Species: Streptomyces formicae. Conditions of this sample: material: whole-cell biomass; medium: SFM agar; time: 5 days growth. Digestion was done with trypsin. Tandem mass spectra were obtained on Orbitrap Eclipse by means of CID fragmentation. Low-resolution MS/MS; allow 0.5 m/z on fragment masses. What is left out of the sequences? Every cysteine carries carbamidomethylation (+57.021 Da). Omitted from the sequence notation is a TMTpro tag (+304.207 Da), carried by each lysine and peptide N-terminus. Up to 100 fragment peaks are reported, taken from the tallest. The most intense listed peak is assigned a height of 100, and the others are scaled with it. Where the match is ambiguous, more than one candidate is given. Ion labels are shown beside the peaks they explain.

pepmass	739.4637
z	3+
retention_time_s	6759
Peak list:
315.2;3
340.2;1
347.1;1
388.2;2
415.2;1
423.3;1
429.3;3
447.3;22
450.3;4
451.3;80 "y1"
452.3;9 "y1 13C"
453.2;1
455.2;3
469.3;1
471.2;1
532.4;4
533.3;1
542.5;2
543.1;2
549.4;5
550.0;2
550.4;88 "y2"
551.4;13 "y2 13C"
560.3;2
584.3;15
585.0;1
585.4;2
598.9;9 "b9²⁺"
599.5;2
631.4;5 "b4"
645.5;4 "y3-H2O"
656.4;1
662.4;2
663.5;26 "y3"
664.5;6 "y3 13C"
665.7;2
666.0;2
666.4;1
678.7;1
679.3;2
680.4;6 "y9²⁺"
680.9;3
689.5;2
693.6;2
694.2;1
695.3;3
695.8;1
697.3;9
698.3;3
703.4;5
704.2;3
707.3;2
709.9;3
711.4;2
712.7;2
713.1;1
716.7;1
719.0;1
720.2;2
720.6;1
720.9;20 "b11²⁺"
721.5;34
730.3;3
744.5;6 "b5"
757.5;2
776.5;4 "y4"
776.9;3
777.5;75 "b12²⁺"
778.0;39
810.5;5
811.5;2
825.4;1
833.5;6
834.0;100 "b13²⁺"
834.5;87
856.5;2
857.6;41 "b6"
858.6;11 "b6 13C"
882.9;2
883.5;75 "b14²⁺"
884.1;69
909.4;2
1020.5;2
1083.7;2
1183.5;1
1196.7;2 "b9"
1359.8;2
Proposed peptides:
- LAAALLPEIDELIVK (high, 99%)
PTMs: only the fixed ones
Precursor mass error: +0.2 ppm
Explained intensity: 59%
Backbone bonds with an ion: 8 of 14
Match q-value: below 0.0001
Protein match: Dihydrofolate reductase (KY5_1569, A0A291Q527)
Taxon: Streptomyces formicae
Precursor neutral mass: 2215.369 Da
Residues the ladder does not order: L1-A4, P7-I9, D10-E11